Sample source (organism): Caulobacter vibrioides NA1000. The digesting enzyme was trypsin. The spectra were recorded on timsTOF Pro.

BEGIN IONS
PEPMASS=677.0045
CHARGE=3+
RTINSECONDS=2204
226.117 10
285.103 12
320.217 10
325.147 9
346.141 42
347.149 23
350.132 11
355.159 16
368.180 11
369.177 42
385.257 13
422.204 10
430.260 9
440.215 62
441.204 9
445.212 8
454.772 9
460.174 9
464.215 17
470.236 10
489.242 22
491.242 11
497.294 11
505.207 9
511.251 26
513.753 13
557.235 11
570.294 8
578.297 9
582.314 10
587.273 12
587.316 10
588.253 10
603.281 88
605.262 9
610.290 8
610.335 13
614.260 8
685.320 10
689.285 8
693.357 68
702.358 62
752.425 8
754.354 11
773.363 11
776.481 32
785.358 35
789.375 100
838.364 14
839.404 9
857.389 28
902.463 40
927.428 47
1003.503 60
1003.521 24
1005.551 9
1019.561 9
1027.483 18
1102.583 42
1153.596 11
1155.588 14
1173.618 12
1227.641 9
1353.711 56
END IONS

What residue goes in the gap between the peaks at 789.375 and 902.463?
That is a gap of 113.088, so it matches leucine or isoleucine (L/I) (residue mass 113.084).

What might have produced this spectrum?
VMDAPAAEAAVTLSVNGQER
Estimated probability: 0.99

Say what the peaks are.
y7+ at 789.38, y5+ at 603.28, int. PAAEA at 440.22, y6+ at 702.36, b10+ at 927.43, b3+ at 346.14, int. PAAE at 369.18, y10+ at 1102.58, y8+ at 902.46, b8+ at 785.36, int. PAAEAA at 511.25, y9+ at 1003.52, y4+ at 489.24, int. DAPA at 355.16, b9-H2O+ at 838.36, y11+ at 1173.62, y11++ at 587.32, y6-NH3+ at 685.32, y12-NH3+ at 1227.64

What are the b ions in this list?
b3, b8 and b10.

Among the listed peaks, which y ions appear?
y4, y5, y6, y7, y8, y9, y10 and y11.